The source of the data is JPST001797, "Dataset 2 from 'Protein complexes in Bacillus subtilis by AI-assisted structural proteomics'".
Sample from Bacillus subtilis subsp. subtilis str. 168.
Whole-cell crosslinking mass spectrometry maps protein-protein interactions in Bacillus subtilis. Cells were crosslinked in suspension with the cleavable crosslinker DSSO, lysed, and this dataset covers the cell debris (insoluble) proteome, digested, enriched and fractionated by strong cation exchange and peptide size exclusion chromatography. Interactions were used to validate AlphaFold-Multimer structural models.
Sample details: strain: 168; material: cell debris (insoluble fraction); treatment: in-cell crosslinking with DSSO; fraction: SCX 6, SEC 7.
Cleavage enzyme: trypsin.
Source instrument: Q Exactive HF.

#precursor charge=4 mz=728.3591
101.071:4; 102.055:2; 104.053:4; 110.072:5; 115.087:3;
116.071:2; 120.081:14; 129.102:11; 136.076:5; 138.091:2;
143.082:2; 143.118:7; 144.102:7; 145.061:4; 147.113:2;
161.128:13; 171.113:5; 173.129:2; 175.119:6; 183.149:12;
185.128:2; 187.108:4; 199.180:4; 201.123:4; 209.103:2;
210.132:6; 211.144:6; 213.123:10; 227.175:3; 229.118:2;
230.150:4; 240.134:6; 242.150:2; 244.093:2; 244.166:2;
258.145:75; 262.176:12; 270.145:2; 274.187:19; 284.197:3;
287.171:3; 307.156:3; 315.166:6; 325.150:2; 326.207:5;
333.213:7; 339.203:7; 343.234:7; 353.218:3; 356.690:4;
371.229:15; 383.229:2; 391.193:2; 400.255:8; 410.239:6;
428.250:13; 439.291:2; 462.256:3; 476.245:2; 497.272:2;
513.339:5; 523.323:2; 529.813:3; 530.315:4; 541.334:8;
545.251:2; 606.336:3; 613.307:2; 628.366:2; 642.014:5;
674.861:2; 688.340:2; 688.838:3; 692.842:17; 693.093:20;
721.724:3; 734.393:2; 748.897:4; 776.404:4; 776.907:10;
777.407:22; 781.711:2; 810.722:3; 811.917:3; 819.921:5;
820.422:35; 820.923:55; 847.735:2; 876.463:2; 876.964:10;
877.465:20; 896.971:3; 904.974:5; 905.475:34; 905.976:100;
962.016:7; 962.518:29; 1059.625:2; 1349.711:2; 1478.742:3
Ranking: {"AAPLQSAMLNGFIAHALDFDDVHSDVR": "very likely, 90%"}
Molecular formula: C128H196N36O40S | Calculated mass: 2909.4130 Da | Mass error: -2.0 ppm | Share of listed intensity explained: 15% | Backbone bonds with an ion: 11 of 26 | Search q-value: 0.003 | Protein: Uncharacterized protein YxeQ (yxeQ, P54956)
Interpreted peaks: 101.071 -> imm Q; 104.053 -> imm M; 110.072 -> imm H; 115.087 -> a2+; 120.081 -> imm F; 143.082 -> b2+; 175.119 -> y1+; 240.134 -> b3+; 274.187 -> y2+; 307.156 -> y5++; 353.218 -> b4+; 356.690 -> y6++; 476.245 -> y4+; 545.251 -> y9++; 613.307 -> y5+; 692.842 -> y25++++; 693.093 -> y25++++ M+1; 781.711 -> y21+++; 810.722 -> y22+++